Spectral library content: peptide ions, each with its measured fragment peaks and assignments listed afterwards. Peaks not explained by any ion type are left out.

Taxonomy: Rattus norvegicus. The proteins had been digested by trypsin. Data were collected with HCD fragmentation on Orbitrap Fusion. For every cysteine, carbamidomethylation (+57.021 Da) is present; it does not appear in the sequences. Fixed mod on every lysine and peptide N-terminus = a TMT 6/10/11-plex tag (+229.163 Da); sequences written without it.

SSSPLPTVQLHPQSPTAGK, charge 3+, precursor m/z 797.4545
[171.113,8] <internal-PT-CO>
[181.097,19] <internal-PT-H2O>
[185.092,3] <internal-SP>
[198.123,5] <internal-PQ-CO>
[199.107,15] <internal-PT>
[226.118,23] <internal-PQ>
[228.134,4] <internal-VQ>
[230.170,72] <tag ion>
[235.119,9] <internal-HP>
[280.165,6] <internal-SPL-H2O>
[289.207,5] <a1>
[295.140,3] <internal-PQS-H2O>
[298.176,5] <internal-SPL>
[313.150,13] <internal-PQS>
[317.202,12] <b1>
[376.239,5] <a2>
[376.276,20] <y1>
[379.209,3] <internal-QLH>
[404.234,17] <b2>
[426.235,18] <internal-PTVQ>
[433.297,28] <y2>
[450.256,4] <y7-H2O 2+>
[463.271,12] <a3>
[473.256,12] <b3-H2O>
[491.266,44] <b3>
[504.334,21] <y3>
[539.319,3] <internal-PTVQL>
[570.309,5] <b4-H2O>
[588.320,4] <b4>
[605.382,9] <y4>
[673.408,35] <a5>
[684.425,3] <y5-H2O>
[701.403,100] <b5>
[702.435,31] <y5>
[789.467,29] <y6>
[871.509,7] <a7>
[881.492,14] <b7-H2O>
[899.504,23] <b7>
[917.527,5] <y7>
[970.577,7] <a8>
[998.571,15] <b8>
[1014.577,29] <y8>
[1098.634,4] <a9>
[1126.629,18] <b9>
[1239.712,4] <b10>
ID confidence: very high, 99%

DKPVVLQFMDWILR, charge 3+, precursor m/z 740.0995
[120.081,11] <F immonium>
[158.092,9] <y1-NH3>
[159.092,28] <W immonium>
[175.119,46] <y1>
[230.170,75] <tag ion>
[242.150,9] <internal-LQ>
[271.177,14] <y2-NH3>
[288.203,11] <y2>
[296.197,7] <internal-PVV>
[302.114,9] <internal-DW>
[345.198,43] <b1>
[351.732,26] <b2 2+>
[394.143,9] <internal-FMD>
[400.258,21] <b3 2+>
[401.287,8] <y3>
[433.154,7] <internal-MDW>
[449.792,94] <b4 2+>
[499.327,83] <b5 2+>
[555.869,45] <b6 2+>
[587.366,100] <y4>
[619.898,50] <b7 2+>
[693.432,12] <b8 2+>
[702.393,15] <y5>
[702.455,10] <b2>
[816.465,29] <b10 2+>
[833.433,16] <y6>
[870.582,9] <a4>
[898.577,14] <b4>
[937.555,7] <y13 2+>
[938.051,14] <y13 2+ 13C>
[980.501,31] <y7>
[997.645,13] <b5>
[1091.535,9] <y8-NH3>
[1108.559,21] <y8>
[1110.729,10] <b6>
[1221.643,26] <y9>
[1320.710,10] <y10>
[1516.831,15] <y12>
ID confidence: very high, 99%

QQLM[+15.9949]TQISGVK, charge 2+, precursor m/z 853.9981
[230.114,6] <internal-TQ>
[230.170,100] <tag ion>
[330.234,33] <a1>
[358.229,62] <b1>
[376.277,39] <y1>
[458.293,18] <a2>
[475.345,6] <y2>
[486.288,56] <b2>
[532.367,21] <y3>
[571.378,19] <a3>
[599.372,24] <b3>
[619.399,30] <y4>
[682.408,9] <b4-CH4SO>
[732.482,7] <y5>
[746.405,5] <b4>
[783.460,5] <b5-CH4SO>
[843.516,7] <y6-NH3>
[860.541,8] <y6>
[911.516,9] <b6-CH4SO>
[961.589,7] <y7>
[1044.627,6] <y8-CH4SO>
ID confidence: very high, 99%

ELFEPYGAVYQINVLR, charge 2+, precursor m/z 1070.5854
[120.081,13] <F immonium>
[136.076,26] <Y immonium>
[158.092,8] <y1-NH3>
[175.119,32] <y1>
[228.134,10] <internal-IN>
[230.170,100] <tag ion>
[233.128,14] <internal-PY-CO>
[261.123,5] <internal-PY>
[271.176,8] <y2-NH3>
[288.203,6] <y2>
[292.129,22] <internal-YQ>
[318.145,23] <internal-PYG>
[327.203,7] <internal-INV>
[331.218,47] <a1>
[359.213,100] <b1>
[389.182,29] <internal-PYGA>
[391.198,7] <internal-VYQ>
[444.302,23] <a2>
[472.297,68] <b2>
[484.287,8] <y4-NH3>
[488.250,16] <internal-PYGAV>
[501.315,6] <y4>
[591.370,19] <a3>
[619.365,34] <b3>
[651.313,8] <internal-PYGAVY>
[720.412,15] <a4>
[748.407,42] <b4>
[905.520,6] <y7>
[1065.546,6] <b7>
[1066.544,6] <b7 13C>
[1132.644,8] <y10>
[1136.579,14] <b8>
[1392.759,15] <y12>
ID confidence: very high, 99%